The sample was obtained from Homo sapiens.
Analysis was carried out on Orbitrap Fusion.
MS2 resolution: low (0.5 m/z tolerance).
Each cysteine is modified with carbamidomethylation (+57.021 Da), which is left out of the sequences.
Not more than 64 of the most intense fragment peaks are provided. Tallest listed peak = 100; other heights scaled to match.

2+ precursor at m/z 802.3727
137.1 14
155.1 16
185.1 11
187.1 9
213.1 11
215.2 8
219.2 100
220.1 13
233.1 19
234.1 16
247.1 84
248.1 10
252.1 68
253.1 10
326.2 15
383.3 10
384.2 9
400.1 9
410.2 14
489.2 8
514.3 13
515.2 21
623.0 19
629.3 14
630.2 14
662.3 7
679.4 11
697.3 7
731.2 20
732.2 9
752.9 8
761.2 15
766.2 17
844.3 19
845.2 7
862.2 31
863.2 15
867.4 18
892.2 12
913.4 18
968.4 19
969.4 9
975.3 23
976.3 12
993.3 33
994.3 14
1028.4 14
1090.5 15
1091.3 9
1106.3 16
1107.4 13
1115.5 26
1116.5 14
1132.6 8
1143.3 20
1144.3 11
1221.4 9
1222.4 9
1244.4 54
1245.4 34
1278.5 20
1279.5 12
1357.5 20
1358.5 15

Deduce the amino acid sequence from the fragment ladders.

Precursor: m/z 802.3727; charge: 2+; neutral mass: 1602.731 Da.

y series from the C-terminal end, starting value H2O + H+ (19.018):
y 155.1: +136.1 = an unassigned stretch
y 252.1: +97.0 = P
y 383.3: +131.2 = M
y 514.3: +131.0 = M
y 629.3: +115.0 = D
y 766.2: +136.9 = H
y 913.4: +147.2 = F
y 1028.4: +115.0 = D
y 1143.3: +114.9 = D
y 1244.4: +101.1 = T
y 1357.5: +113.1 = L/I
Gap from the last y ion to MH+: 246.2 = a gap, perhaps D + M, or F + V, or M(+15.99) + V

Stepping through the b ions from the N-terminus, beginning from a proton (1.007):
b2 247.1: +246.1 = a gap, perhaps D + M, or F + V, or M(+15.99) + V
b 975.3: +728.2 = an unassigned stretch
b 1090.5: +115.2 = D
b 1221.4: +130.9 = M
Mass difference, last b ion to MH+ minus H2O: 364.3 = an unassigned stretch

Partial sequence: <246.1>LTDDFHDMMP<136.1>. Any L could be I.

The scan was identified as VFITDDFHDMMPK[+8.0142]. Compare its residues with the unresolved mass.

246.1: VF, 246.137 by calculation
136.1: K[+8.0142], 136.109 by calculation
Its calculated mass is 1602.730 Da, and the precursor gives 1602.731.

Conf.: 99%
Assigned peaks: 219.2 is a2, 247.1 is b2, 252.1 is y2, 1244.4 is y10, 1245.4 is y10 13C, 975.3 is b8, 1357.5 is y11, 1143.3 is y9, 623.0 is y10²⁺, 913.4 is y7, 766.2 is y6, 155.1 is y1, 1358.5 is y11 13C, 1090.5 is b9, 1028.4 is y8, 629.3 is y5, 514.3 is y4, 976.3 is b8 13C, 1144.3 is y9 13C, 679.4 is y11²⁺, 383.3 is y3, 1221.4 is b10, 1091.3 is b9 13C, 1222.4 is b10 13C, 752.9 is y12²⁺